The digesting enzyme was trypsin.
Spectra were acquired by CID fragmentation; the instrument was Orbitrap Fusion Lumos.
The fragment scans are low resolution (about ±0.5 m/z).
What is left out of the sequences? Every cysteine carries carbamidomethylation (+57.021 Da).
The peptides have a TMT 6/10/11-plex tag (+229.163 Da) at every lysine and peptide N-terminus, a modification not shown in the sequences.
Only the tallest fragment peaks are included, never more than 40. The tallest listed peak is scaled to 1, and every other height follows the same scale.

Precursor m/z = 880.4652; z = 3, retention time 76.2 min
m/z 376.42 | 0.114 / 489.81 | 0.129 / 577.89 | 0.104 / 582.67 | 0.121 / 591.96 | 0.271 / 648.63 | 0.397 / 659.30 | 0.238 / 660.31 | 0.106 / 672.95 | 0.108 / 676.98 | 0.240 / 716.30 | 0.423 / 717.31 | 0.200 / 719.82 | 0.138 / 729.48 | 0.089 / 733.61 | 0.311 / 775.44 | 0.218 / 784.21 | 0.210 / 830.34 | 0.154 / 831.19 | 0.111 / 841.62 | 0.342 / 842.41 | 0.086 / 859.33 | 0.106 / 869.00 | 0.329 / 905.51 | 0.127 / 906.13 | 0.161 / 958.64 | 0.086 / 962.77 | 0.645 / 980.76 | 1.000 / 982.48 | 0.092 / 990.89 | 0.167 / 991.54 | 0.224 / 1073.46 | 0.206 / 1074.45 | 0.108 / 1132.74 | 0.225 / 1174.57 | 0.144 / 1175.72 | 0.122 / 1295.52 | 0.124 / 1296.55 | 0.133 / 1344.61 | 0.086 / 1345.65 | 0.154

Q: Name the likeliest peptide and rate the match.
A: HM(ox)GPLNTWIGLTDQNGPWK - confident, 98%

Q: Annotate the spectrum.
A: 591.96 is b8 2+, 648.63 is b9 2+, 659.30 is y3, 660.31 is y3 13C, 672.95 is y10 2+, 676.98 is b10 2+, 716.30 is y4, 717.31 is y4 13C, 729.48 is y11 2+, 733.61 is b11 2+, 784.21 is b12 2+, 830.34 is y5, 841.62 is b13 2+, 905.51 is b14 2+, 962.77 is b15 2+, 990.89 is b16 2+, 1073.46 is y7, 1074.45 is y7 13C, 1132.74 is b18 2+, 1174.57 is y8, 1175.72 is y8 13C, 1295.52 is b9, 1344.61 is y10

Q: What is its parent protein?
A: Asialoglycoprotein receptor 1 (Asgr1, P34927), residues 203 to 221.